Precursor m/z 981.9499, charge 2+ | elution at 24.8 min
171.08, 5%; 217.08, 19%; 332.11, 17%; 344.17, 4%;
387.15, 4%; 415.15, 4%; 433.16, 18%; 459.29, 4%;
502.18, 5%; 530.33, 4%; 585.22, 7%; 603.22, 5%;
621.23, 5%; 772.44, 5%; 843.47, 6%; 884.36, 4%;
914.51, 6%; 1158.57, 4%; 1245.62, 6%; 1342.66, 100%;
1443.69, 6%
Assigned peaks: y4 at 459.29, y5 at 530.33, y7 at 772.44, y8 at 843.47, y9 at 914.51, y11 at 1158.57, y12 at 1245.62, y13 at 1342.66, y14 at 1443.69, b2 at 217.08, b3 at 332.11, b4 at 433.16, b6 at 621.23, b4-H2O at 415.15, b5-H2O at 502.18, b6-H2O at 603.22, DEAA internal at 387.15
Leading candidate: TDDTSTPSDEAAQNAALQK
Match probability: 0.99
Close rivals: none in contention
Modified residues: none; Calculated mass: 1961.8814 Da; Matched intensity: 92%; Backbone bonds with an ion: 12 of 18; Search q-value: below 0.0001; Precursor neutral mass: 1961.885 Da

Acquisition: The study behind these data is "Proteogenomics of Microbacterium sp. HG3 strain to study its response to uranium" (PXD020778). Sample from Microbacterium sp. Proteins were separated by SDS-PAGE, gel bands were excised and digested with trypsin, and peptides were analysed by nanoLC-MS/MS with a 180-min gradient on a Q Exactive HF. Recorded for this sample: strain: HG3. Protein cleavage by trypsin. For these measurements the instrument was Q Exactive HF.